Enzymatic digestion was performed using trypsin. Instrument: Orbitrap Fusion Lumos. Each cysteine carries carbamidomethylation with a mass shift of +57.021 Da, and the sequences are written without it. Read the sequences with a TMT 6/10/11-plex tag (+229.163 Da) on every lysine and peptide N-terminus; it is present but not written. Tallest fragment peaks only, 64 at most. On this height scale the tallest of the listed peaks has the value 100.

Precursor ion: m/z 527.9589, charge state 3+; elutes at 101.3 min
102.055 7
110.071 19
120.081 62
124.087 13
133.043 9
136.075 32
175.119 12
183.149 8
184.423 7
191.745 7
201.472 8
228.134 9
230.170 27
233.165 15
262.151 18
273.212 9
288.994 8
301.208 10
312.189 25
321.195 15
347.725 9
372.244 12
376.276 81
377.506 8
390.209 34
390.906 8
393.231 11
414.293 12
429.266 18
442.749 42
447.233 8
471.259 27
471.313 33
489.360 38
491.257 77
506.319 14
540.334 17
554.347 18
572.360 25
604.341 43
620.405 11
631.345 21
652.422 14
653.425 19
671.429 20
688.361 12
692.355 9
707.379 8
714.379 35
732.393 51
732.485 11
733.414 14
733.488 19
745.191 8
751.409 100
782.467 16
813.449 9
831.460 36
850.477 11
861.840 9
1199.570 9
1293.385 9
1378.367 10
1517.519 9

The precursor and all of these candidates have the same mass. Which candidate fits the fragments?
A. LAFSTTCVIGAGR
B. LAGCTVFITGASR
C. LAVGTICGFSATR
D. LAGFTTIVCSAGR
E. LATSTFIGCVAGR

B. The b and y ion matches total 5 for A, 12 for B, 3 for C, 4 for D and 4 for E.

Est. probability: 99%
Identified fragments:
imm. F: 120.081
imm. C(cam): 133.043
y1: 175.119
cleaved tag: 230.170
y2: 262.151
y4: 390.209
b2: 414.293
b3: 471.313
y5: 491.257
y6: 604.341
b4: 631.345
b5-18: 714.379
b5: 732.393
y7: 751.409
b6-18: 813.449
b6: 831.460
y8: 850.477